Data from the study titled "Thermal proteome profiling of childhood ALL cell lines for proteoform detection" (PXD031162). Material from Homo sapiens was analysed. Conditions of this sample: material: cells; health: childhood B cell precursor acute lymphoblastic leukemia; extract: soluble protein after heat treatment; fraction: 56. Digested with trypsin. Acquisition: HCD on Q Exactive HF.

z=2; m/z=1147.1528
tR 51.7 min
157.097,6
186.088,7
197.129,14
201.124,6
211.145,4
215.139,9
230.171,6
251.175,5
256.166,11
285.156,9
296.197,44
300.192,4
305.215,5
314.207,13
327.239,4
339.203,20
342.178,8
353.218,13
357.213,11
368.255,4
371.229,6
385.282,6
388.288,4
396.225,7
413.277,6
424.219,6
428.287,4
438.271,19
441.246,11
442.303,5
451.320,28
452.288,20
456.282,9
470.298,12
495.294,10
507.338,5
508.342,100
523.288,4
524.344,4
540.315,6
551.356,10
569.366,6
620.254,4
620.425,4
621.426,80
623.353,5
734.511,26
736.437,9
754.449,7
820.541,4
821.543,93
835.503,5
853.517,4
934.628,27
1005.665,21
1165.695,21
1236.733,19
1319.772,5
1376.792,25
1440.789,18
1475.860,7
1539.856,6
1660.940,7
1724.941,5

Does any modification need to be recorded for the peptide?
Yes, list oxidation on M11, carbamidomethylation on C13 and a TMTpro tag on K20.

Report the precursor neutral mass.
2292.291 Da, calculated as (m/z − 1.00728) × 2.

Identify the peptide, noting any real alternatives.
ITVVGVGQVGM[Oxidation]AC[Carbamidomethyl]AISILGK[TMTpro] - 99%

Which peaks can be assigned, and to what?
157.097  VG internal
186.088  GQ internal
197.129  b2-H2O
201.124  TV internal
215.139  b2
256.166  VVG internal
285.156  VGQ internal
296.197  b3-H2O
300.192  TVV internal
305.215  tag ion
314.207  b3
342.178  GVGQ internal
357.213  TVVG internal
371.229  SILG internal
385.282  a4
413.277  b4
442.303  a5
451.320  y1
452.288  b5-H2O
470.298  b5
508.342  y2
551.356  b6-H2O
569.366  b6
621.426  y3
734.511  y4
736.437  b8-H2O
754.449  b8
821.543  y5
835.503  b9-H2O
853.517  b9
934.628  y6
1005.665  y7
1165.695  y8
1236.733  y9
1319.772  y10-CH4SO
1376.792  y11-CH4SO
1440.789  y11
1475.860  y12-CH4SO
1539.856  y12
1660.940  y14-CH4SO
1724.941  y14

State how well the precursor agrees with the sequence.
Compared with the calculated m/z (1147.1508), the error amounts to +1.8 ppm.

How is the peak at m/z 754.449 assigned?
Assignment for m/z 754.449: b8, i.e. the first 8 residues (ITVVGVGQ), charge 1+.